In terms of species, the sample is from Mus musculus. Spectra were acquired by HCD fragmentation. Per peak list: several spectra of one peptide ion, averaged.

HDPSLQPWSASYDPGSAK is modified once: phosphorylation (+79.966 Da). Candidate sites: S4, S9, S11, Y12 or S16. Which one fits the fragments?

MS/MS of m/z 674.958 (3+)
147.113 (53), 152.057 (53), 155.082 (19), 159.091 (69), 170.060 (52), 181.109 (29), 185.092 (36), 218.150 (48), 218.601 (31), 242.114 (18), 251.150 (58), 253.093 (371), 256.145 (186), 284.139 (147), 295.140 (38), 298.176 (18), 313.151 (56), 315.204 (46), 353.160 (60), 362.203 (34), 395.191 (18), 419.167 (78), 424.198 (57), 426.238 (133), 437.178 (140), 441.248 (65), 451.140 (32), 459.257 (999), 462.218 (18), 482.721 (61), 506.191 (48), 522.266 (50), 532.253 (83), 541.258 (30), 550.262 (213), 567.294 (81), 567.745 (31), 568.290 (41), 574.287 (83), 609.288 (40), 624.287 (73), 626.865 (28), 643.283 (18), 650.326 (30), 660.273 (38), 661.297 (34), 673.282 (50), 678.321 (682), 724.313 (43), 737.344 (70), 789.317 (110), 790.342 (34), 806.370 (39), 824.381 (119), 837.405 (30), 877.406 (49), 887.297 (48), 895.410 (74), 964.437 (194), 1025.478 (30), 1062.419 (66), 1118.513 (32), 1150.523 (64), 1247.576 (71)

Compatible with y8 at 824.381 and y9 at 895.410: S9. Not compatible: S11. On the basis of y7 at 737.344, y8 at 824.381 and y9 at 895.410, the site that fits is S9, not Y12. Putting the modification on S9 matches b4 at 437.178, b5 at 550.262 and b6 at 678.321; putting it on S4 does not. Result: site S9, HDPSLQPWS[Phospho]ASYDPGSAK.

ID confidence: strong
Peak annotations:
  147.113 y1
  155.082 int. PG
  159.091 Imm-W
  185.092 int. PS
  218.150 y2
  242.114 int. PGS
  253.093 b2
  256.145 int. PW-CO
  284.139 int. PW
  298.176 int. PSL
  313.151 int. PGSA
  362.203 y4
  419.167 b4-H2O
  426.238 int. PSLQ
  437.178 b4
  441.248 y5-H2O
  451.140 int. PWS[Phospho]
  459.257 y5
  482.721 y10-H3PO4^2
  522.266 a5
  532.253 b5-H2O
  550.262 b5
  574.287 y6
  624.287 y12-H3PO4^2
  650.326 a6
  661.297 b6-NH3
  673.282 y12^2
  678.321 b6
  737.344 y7
  806.370 y8-H2O
  824.381 y8
  877.406 y9-H2O
  895.410 y9
  964.437 y10-H3PO4
  1062.419 y10
  1150.523 y11-H3PO4
  1247.576 y12-H3PO4